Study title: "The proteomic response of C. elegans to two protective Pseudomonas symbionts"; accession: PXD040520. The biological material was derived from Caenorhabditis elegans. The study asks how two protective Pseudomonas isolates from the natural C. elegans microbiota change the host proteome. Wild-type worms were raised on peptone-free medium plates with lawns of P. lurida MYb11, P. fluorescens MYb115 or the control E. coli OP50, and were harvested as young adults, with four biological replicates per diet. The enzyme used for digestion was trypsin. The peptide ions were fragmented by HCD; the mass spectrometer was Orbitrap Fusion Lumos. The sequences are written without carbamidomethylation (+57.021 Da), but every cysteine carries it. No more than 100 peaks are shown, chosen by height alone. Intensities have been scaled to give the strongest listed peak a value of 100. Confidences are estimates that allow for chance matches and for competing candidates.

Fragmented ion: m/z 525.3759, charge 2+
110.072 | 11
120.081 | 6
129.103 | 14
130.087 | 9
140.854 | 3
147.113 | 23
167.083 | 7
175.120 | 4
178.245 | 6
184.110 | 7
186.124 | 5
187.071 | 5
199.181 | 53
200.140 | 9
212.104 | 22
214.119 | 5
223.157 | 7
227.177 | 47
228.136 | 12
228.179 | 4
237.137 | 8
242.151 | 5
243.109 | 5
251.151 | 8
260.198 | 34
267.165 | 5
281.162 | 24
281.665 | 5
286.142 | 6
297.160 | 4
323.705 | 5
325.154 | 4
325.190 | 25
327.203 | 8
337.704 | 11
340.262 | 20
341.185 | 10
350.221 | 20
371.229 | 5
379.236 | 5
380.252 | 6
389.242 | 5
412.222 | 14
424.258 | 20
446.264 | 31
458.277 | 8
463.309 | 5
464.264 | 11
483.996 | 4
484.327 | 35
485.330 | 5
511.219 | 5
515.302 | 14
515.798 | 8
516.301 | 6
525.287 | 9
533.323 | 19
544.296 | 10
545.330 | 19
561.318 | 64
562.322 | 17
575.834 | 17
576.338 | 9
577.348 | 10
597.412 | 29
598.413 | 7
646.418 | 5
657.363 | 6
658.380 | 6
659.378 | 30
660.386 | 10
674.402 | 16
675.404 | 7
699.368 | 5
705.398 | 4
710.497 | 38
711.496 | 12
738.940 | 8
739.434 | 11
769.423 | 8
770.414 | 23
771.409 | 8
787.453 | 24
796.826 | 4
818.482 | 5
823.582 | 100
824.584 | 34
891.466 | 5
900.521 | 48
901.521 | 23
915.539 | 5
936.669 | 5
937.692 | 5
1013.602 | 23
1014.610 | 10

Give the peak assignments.
175.12  y1
484.33  y4
597.41  y5
710.50  y6
823.58  y7
936.67  y8
227.18  b2
340.26  b3
199.18  a2
228.18  b2 M+1
485.33  y4 M+1
598.41  y5 M+1
711.50  y6 M+1
824.58  y7 M+1

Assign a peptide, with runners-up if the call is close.
IILLLPVIR 0.99

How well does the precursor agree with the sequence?
0.0 ppm, based on a calculated m/z of 525.3759.

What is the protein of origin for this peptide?
SUPpressor (sup-36, Q94207), residues 24 to 32.